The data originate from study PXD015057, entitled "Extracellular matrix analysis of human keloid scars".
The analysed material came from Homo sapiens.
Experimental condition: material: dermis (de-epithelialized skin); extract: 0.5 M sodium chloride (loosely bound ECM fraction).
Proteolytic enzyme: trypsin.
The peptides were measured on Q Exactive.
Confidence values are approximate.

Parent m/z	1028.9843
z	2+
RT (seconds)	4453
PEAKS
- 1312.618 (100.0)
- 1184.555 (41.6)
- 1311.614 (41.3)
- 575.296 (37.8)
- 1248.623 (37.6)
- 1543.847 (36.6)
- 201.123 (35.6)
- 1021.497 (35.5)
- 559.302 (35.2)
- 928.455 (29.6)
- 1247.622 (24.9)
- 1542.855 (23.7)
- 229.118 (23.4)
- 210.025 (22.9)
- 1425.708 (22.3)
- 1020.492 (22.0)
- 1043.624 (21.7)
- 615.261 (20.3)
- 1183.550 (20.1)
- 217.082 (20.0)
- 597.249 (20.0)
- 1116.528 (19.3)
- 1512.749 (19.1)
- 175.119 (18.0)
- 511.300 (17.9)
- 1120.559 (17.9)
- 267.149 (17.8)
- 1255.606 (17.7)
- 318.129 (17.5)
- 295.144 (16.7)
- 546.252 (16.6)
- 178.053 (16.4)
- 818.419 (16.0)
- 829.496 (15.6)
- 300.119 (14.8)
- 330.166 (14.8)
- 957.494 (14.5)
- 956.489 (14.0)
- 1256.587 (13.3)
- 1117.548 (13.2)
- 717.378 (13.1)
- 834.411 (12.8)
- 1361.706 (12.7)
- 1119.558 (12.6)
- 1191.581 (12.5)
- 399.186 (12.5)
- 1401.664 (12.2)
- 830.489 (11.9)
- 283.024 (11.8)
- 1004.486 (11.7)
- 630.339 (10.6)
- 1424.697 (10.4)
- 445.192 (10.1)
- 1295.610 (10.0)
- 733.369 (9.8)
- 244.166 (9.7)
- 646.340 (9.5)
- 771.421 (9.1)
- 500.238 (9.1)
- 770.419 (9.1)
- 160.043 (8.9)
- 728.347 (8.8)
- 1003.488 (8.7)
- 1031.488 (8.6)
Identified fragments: 175.119 y1; 575.296 y5; 646.340 y6; 733.369 y7; 834.411 y8; 1020.492 y9; 1183.550 y10; 1311.614 y12; 1424.697 y13; 229.118 b2; 330.166 b3; 445.192 b4; 511.300 y5-64; 770.419 y8-64; 956.489 y9-64; 1119.558 y10-64; 1247.622 y12-64; 615.261 b6-18; 728.347 b7-18; 201.123 a2; 300.119 int TDT-18; 318.129 int TDT; 771.421 y8-64 iso1; 957.494 y9-64 iso1; 1248.623 y12-64 iso1
Call: DITDTSIGAYWTSAPGM(+15.99)VR, 0.95
Modifications: oxidation on M17 | Molecular formula: C89H137N23O31S | Explained intensity: 38% | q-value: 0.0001 | Order not shown by the fragments: D1-I2, T5-S6, G8-A9, P15-V18